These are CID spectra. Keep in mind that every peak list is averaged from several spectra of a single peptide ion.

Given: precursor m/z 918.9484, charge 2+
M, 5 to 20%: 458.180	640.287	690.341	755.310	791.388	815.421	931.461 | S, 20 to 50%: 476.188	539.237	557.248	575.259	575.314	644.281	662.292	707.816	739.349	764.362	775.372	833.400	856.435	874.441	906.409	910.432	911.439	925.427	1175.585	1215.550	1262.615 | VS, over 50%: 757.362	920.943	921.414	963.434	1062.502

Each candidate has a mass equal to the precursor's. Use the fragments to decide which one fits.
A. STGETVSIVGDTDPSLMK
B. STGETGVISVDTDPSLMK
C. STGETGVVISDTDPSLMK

Best fit: A

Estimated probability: 0.99
Annotated peaks: b5-H2O at 458.180 | b5 at 476.188 | b6-H2O at 557.248 | b6 at 575.259 | y5 at 575.314 | b7-H2O at 644.281 | b7 at 662.292 | y6 at 690.341 | b8-H2O at 757.362 | b8 at 775.372 | y7 at 791.388 | b9-H2O at 856.435 | b9 at 874.441 | y8 at 906.409 | parent-NH3(2+) at 910.432 | b10 at 931.461 | y9 at 963.434 | y10 at 1062.502 | y11 at 1175.585 | y12 at 1262.615